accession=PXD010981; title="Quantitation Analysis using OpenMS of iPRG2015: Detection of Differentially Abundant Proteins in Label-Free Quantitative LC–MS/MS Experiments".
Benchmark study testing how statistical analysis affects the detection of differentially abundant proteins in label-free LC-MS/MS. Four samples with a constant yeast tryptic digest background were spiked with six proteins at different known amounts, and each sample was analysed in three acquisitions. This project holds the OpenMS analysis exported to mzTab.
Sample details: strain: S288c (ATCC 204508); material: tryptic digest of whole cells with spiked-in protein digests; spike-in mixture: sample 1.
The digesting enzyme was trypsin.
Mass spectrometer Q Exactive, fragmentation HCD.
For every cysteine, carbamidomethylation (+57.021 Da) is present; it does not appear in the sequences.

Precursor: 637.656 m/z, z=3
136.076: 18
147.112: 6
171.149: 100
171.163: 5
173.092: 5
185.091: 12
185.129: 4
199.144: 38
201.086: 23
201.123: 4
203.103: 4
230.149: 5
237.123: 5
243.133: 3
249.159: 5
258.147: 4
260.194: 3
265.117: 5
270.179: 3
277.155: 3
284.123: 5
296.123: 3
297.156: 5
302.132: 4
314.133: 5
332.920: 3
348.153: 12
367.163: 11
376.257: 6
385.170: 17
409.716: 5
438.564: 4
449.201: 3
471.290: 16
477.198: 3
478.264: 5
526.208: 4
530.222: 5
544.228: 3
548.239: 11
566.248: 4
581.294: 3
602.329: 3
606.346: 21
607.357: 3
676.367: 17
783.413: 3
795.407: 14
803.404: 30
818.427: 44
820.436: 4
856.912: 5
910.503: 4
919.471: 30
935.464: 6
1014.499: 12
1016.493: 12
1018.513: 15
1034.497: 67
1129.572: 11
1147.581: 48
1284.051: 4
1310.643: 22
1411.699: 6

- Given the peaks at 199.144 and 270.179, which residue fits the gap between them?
  For a gap of 71.035, the match is alanine (A), with residue mass 71.037.

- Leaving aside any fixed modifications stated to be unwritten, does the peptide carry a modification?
  None to report.

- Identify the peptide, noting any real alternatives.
    VVAETTYIDTPDTETKK - 99%

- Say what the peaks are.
  136.076 = Imm-Y, 147.112 = y1, 171.149 = a2, 173.092 = int AE-CO, 185.091 = int TT-H2O, 199.144 = b2, 201.086 = int AE, 203.103 = int TT, 230.149 = int TK, 237.123 = int TY-CO, 249.159 = int YI-CO, 265.117 = int TY, 270.179 = b3, 277.155 = int YI, 284.123 = int AET-H2O, 296.123 = int DTP-H2O, 302.132 = int AET, 314.133 = int DTP, 376.257 = y3, 409.716 = y7^2, 544.228 = int PDTET, 606.346 = y5, 818.427 = y7, 856.912 = y15^2, 919.471 = y8, 1016.493 = y9-H2O, 1034.497 = y9, 1129.572 = y10-H2O, 1147.581 = y10, 1310.643 = y11, 1411.699 = y12

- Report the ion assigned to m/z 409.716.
  m/z 409.716 corresponds to y7^2, i.e. the last 7 residues (PDTETKK), charge 2+.

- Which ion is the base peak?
  m/z 171.149, ion a2, the first 2 residues (VV), charge 1+, minus CO.

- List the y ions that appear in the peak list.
  y1, y3, y5, y7, y8, y9, y10, y11, y12 and y15.

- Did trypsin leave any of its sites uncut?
  missed=1; after K16.